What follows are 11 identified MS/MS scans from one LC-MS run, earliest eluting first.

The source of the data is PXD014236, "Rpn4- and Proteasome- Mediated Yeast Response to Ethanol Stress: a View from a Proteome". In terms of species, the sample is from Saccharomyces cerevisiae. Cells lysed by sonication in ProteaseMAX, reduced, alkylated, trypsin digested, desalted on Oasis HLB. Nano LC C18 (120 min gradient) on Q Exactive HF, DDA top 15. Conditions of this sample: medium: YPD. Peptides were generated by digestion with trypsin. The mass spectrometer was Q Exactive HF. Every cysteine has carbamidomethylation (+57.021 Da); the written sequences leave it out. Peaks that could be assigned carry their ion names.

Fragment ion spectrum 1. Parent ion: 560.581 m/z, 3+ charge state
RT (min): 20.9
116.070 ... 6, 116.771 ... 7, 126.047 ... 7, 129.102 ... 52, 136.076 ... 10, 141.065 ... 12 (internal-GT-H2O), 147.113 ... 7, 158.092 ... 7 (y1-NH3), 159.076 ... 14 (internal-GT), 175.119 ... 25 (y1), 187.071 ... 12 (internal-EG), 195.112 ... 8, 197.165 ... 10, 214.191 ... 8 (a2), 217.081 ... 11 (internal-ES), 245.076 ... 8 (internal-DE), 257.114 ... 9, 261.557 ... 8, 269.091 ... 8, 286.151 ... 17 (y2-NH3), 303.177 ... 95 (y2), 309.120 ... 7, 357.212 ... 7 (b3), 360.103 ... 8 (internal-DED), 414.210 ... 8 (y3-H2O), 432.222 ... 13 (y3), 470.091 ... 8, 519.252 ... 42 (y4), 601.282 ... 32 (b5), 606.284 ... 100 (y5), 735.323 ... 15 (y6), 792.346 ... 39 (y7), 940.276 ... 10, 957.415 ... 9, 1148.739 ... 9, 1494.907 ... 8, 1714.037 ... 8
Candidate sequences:
- KLDEDEGTGESSEQR (99%)
From protein: U3 small nucleolar RNA-associated protein 9 (UTP9, P38882); Residues: 83-97; Order taken from the database: K1-D3, E4-D5, E6-T8

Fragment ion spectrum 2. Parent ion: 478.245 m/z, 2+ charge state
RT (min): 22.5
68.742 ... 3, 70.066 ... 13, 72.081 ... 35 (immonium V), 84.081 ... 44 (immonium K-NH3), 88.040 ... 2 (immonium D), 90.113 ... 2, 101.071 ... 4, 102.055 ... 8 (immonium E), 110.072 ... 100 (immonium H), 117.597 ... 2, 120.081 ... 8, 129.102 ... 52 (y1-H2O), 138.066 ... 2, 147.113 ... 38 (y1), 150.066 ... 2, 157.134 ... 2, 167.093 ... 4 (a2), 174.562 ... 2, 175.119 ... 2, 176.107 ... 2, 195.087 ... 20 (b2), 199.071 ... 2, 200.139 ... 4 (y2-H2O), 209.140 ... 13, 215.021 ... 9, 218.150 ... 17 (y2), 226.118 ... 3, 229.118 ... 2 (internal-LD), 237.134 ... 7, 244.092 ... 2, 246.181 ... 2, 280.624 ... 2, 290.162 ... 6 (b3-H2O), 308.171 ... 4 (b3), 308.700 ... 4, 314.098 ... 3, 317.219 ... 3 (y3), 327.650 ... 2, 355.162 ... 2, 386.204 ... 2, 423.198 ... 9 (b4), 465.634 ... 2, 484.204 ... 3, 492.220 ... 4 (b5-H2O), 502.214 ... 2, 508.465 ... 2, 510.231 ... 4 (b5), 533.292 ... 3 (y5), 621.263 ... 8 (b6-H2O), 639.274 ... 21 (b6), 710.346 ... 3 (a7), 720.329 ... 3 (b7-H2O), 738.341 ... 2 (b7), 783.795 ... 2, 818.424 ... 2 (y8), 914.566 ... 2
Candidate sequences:
- HGLDSEVAK (99%)
From protein: tRNA pseudouridine synthase 4 (PUS4, P48567); Residues: 238-246; Order taken from the database: none

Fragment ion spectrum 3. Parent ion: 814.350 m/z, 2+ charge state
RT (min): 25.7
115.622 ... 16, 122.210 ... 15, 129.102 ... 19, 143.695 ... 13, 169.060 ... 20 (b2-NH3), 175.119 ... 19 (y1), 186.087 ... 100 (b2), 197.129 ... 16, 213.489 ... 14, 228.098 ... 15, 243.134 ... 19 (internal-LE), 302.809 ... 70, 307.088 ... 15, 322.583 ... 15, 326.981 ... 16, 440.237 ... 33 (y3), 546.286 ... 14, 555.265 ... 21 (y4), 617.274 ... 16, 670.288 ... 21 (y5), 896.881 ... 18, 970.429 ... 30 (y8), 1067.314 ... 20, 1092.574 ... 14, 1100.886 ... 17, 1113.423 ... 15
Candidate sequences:
- GQLEDDSNVDDQHR (90%)
From protein: Uncharacterized protein YGR126W (YGR126W, P53274); Residues: 54-67; Order taken from the database: G1-Q2, L3-D6, S7-V9, Q12-H13

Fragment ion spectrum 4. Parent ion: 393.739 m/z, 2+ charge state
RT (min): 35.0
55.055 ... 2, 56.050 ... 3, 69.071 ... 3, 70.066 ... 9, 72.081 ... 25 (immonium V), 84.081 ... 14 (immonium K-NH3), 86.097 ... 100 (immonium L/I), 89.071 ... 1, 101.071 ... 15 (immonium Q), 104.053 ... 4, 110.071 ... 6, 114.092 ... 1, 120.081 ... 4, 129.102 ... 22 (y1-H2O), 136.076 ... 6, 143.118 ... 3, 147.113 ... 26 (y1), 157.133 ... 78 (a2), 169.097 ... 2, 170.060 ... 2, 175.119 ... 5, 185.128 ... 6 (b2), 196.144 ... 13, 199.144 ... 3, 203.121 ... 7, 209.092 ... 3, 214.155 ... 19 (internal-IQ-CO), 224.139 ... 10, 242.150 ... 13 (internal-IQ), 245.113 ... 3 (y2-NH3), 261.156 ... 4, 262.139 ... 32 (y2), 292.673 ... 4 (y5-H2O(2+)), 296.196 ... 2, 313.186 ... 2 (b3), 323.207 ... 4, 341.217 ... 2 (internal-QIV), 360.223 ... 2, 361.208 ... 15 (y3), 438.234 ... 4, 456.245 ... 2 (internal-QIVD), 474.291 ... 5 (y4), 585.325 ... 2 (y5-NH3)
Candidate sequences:
- AIQIVDK (98%)
From protein: Glucose-6-phosphate 1-epimerase (YMR099C, Q03161); Residues: 214-220; Order taken from the database: A1-I2

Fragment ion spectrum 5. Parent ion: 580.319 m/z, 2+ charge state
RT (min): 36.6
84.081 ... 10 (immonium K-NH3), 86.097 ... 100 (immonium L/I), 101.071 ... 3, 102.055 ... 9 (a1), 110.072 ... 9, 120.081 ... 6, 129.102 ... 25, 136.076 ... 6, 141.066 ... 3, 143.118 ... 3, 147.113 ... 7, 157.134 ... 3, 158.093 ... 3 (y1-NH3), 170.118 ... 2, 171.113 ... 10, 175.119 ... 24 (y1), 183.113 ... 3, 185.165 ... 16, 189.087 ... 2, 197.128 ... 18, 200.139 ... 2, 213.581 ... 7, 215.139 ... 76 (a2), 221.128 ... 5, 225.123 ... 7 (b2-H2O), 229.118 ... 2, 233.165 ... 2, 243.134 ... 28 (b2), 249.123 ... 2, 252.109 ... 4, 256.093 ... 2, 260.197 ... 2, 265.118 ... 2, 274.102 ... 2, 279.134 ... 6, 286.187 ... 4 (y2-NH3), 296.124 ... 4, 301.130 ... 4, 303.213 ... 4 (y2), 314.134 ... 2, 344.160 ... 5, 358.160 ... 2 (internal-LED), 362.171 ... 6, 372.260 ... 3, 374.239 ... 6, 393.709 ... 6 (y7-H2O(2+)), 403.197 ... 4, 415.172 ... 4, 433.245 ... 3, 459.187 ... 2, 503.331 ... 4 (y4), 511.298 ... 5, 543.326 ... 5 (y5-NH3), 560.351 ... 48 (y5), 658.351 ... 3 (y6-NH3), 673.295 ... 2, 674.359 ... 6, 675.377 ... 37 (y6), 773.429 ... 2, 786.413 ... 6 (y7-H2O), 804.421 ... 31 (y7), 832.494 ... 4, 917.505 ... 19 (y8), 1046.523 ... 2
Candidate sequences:
- ELLEDGSIKR (99%)
From protein: D-arabinose dehydrogenase [NAD(P)+] heavy chain (ARA1, P38115); Residues: 83-92; Order taken from the database: E1-L2, S7-I8

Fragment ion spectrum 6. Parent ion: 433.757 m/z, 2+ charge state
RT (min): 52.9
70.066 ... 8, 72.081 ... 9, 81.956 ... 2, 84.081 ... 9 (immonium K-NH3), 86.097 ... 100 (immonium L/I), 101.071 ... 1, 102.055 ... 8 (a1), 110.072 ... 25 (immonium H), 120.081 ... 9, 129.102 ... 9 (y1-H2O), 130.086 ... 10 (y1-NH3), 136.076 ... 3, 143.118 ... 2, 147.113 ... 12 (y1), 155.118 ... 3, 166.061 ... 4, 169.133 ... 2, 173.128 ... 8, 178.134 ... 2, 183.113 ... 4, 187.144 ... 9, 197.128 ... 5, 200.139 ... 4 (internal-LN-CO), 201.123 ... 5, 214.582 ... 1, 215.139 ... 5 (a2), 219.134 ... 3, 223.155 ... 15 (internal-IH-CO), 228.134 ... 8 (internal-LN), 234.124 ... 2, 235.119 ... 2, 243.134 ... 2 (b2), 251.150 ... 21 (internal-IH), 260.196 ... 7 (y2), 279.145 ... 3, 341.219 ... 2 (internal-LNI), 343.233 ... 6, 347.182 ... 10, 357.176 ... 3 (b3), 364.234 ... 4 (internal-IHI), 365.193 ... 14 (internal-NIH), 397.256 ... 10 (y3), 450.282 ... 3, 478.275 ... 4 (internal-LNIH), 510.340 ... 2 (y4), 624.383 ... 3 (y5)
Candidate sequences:
- [Acetyl]-SLNIHIK (99%)
From protein: Ubiquitin domain-containing protein DSK2 (DSK2, P48510); Residues: 2-8; Order taken from the database: S1-L2

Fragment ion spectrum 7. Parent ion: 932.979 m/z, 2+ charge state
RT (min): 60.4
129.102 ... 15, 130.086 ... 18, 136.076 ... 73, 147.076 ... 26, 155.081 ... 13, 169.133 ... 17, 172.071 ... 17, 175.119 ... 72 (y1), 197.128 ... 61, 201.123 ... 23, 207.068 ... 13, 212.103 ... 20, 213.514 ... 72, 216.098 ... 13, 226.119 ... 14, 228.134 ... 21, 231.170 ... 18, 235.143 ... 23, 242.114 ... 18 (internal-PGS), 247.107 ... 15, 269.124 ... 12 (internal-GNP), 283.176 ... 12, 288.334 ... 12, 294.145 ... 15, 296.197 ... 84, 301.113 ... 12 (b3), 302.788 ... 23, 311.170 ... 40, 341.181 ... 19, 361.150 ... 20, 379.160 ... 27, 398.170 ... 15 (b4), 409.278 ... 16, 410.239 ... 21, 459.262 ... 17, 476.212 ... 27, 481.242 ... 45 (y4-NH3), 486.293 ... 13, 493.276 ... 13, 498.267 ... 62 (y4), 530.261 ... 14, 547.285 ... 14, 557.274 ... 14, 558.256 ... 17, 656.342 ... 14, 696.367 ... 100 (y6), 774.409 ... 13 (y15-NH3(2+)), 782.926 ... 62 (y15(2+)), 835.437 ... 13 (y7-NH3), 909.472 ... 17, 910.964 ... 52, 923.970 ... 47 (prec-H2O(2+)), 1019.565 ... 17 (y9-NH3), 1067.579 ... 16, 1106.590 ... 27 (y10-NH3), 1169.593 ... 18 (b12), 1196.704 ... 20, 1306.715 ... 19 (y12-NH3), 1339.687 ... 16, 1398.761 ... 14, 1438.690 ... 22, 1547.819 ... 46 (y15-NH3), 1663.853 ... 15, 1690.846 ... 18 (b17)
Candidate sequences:
- [Acetyl]-SGNPGSSLSALRPTPPER (90%)
From protein: Cytochrome c oxidase assembly protein COX19 (COX19, Q3E731); Residues: 2-19; Order taken from the database: S1-N3, G5-R12, P13-T14, P15-E17

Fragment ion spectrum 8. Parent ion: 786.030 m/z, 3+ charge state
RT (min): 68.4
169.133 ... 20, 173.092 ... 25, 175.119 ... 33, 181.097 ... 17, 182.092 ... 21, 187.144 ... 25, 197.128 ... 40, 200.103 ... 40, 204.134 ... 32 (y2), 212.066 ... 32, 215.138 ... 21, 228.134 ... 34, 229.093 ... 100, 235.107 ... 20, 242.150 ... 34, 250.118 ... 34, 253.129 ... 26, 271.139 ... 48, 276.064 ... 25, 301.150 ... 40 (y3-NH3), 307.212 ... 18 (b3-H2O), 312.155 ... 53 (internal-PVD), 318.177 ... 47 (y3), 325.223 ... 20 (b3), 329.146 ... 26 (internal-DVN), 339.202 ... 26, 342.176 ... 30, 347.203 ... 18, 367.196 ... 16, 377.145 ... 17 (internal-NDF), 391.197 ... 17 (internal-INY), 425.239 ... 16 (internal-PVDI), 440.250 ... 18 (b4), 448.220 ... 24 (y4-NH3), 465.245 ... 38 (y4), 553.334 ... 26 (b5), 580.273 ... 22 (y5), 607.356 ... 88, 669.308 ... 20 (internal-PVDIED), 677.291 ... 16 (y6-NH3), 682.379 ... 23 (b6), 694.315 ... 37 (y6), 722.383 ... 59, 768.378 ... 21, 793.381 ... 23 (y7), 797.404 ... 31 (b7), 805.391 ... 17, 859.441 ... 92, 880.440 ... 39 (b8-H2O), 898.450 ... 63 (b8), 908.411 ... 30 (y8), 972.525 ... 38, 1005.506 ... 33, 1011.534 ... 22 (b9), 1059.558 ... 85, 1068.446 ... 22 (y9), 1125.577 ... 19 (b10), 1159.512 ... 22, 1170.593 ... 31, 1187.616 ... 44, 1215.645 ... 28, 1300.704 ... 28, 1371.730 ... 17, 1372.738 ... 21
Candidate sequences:
- KPVDIEDTINYCDVNDFNGK (99%)
From protein: Endoplasmic oxidoreductin-1 (ERO1, Q03103); Residues: 155-174; Order taken from the database: K1-V3, G19-K20

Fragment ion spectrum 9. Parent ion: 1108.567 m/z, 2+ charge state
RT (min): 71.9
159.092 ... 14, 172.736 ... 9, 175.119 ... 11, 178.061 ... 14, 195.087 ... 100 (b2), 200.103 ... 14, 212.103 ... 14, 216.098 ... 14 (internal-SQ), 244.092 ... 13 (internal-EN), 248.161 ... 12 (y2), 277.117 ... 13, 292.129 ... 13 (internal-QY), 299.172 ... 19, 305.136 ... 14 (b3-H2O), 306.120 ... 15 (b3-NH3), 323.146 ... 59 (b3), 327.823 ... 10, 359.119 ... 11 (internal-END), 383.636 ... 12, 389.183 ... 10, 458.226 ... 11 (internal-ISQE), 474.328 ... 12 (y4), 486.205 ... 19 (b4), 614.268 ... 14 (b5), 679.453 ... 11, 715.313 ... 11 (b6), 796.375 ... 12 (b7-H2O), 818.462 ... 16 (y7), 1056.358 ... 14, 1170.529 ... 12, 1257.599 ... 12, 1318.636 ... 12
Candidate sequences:
- GHQYQTVIENDISQEILTK (90%)
From protein: Cell division control protein 1 (CDC1, P40986); Residues: 286-304; Order taken from the database: G1-H2, V7-I12, S13-E15, T18-K19

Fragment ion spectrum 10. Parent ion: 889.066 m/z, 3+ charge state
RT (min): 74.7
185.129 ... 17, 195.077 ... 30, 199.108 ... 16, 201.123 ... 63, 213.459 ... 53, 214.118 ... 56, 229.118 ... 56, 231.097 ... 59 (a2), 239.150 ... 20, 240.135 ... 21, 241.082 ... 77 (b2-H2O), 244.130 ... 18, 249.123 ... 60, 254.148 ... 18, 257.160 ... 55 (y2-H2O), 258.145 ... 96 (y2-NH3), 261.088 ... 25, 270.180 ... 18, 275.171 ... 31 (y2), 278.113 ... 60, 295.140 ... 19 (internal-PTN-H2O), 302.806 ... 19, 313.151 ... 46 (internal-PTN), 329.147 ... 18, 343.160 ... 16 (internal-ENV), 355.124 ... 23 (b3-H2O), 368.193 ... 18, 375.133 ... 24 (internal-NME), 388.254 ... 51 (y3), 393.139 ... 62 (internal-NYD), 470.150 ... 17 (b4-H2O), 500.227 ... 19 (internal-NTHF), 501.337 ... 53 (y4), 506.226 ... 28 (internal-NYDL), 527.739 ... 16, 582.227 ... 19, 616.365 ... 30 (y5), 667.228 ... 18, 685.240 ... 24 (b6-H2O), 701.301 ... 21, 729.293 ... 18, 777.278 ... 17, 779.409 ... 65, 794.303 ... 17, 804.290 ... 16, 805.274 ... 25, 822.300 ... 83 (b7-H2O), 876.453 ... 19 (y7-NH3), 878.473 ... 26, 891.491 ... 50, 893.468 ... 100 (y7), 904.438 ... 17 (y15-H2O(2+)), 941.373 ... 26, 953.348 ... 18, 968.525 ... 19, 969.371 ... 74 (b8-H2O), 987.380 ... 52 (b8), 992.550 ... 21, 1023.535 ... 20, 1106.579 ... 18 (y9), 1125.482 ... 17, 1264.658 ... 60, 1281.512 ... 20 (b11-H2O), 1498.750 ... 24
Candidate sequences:
- EENDNTHFPTNMENVNYDLLQK (90%)
From protein: Nuclear polyadenylated RNA-binding protein 3 (NAB3, P38996); Residues: 192-213; Order taken from the database: E1-F8, P9-E13, N14-V15, N16-Y17, Q21-K22

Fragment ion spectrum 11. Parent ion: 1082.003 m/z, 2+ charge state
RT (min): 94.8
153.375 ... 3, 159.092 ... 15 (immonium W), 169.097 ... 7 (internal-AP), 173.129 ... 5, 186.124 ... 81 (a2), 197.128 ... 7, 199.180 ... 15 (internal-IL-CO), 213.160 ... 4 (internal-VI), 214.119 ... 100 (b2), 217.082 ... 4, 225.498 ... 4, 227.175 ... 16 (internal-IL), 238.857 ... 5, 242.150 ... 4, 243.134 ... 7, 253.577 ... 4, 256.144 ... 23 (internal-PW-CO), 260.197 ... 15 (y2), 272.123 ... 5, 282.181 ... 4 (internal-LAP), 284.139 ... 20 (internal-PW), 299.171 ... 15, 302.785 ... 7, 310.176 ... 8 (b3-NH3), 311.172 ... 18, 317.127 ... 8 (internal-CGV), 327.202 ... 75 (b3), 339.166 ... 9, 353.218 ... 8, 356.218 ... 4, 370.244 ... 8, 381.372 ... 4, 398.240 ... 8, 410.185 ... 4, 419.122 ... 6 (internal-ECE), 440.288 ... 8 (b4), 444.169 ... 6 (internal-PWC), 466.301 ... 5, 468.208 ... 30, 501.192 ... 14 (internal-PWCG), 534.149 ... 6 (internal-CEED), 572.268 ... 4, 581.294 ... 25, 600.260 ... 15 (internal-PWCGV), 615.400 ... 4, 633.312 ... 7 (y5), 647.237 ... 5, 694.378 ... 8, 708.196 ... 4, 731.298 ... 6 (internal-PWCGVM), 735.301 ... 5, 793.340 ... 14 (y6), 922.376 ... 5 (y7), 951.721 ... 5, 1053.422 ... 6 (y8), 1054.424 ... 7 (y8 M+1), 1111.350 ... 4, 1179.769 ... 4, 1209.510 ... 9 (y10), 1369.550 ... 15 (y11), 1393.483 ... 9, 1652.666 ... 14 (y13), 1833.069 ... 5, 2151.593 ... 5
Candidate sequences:
- NVILAPWCGVMECEEDIK (99%)
From protein: Putative proline--tRNA ligase YHR020W (YHR020W, P38708); Residues: 613-630; Order taken from the database: N1-V2, P6-W7, G9-V10, E14-D16, I17-K18